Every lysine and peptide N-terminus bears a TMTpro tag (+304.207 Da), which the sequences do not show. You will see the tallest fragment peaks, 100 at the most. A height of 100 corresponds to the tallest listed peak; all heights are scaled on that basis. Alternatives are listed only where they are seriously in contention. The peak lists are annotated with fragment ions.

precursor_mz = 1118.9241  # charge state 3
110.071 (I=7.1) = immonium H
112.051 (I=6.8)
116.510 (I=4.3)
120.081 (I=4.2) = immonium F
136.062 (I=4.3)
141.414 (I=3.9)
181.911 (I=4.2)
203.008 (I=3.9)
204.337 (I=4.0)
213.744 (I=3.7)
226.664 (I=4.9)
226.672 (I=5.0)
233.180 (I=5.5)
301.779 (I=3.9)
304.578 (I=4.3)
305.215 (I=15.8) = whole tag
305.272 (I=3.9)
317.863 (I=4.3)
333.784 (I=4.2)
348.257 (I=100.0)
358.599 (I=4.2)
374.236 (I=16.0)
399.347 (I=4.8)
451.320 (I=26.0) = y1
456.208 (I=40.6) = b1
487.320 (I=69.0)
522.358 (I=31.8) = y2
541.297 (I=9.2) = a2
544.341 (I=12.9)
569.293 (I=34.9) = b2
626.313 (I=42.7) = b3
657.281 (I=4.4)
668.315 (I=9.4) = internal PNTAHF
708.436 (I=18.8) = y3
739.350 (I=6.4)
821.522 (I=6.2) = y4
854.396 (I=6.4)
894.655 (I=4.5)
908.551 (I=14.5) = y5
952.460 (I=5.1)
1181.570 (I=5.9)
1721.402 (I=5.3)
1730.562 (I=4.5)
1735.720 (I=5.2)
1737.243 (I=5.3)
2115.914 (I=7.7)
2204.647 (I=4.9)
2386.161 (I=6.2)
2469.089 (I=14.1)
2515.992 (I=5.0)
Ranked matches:
  C[Trioxidation]LGIPNTAHFANVTQIEDAVSLWAK	40%

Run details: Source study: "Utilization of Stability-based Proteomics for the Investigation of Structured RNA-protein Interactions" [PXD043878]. The sample derives from Homo sapiens. Conditions of this sample: strain: LNCaP; material: nuclear lysate. Digestion protease: trypsin. For these measurements the instrument was Orbitrap Exploris 480 and fragmentation was done by HCD.